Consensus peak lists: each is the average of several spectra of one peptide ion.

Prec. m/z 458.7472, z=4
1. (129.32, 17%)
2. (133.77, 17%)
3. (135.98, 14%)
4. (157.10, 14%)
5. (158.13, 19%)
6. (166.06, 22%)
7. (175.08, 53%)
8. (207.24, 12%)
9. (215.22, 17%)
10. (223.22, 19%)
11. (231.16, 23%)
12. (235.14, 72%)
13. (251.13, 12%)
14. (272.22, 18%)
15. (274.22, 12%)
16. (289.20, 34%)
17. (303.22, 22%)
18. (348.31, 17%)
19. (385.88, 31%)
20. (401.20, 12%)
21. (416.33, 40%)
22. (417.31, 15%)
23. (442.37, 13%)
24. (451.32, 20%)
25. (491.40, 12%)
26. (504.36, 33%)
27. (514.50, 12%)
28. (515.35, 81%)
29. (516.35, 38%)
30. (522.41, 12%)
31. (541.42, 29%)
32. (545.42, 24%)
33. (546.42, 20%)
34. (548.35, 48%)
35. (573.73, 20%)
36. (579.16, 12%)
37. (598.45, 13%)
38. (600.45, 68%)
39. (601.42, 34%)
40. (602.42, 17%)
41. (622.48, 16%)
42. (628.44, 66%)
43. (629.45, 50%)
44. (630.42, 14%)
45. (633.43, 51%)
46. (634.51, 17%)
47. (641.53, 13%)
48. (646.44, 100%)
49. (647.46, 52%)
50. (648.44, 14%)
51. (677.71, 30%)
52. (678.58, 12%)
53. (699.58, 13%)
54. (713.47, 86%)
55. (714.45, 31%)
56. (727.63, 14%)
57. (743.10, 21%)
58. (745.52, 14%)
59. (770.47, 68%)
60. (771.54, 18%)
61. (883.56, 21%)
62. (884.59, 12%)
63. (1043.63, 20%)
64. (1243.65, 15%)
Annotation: y1 +R (175.08), y2 +V (274.22), y4 +MV (504.36), y5 +E (633.43), y6 +H (770.47), y6++ (385.88), y7 +I (883.56), y7++ (442.37), y8 +C[+57.0215] (1043.63), y8++ (522.41), y9++ +L (579.16), y10 +S (1243.65), y10++ (622.48), y12++ +IQ (743.10), b3 +LPH (348.31), b4++ +I (231.16), b10++ (600.45), y1-H2O (157.10), y1-NH3 (158.13), y5 isotope (634.51), y6 isotope (771.54), y7 isotope (884.59)
Proposed peptide: LPHIQSLC[+57.0215]IHEMVVR
Confidence: 99%
Mods: carbamidomethylation on C8
Matched intensity: 32%

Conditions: Organism of origin: Zea mays. Fragmented using HCD. MS2 resolution: low (0.5 m/z tolerance).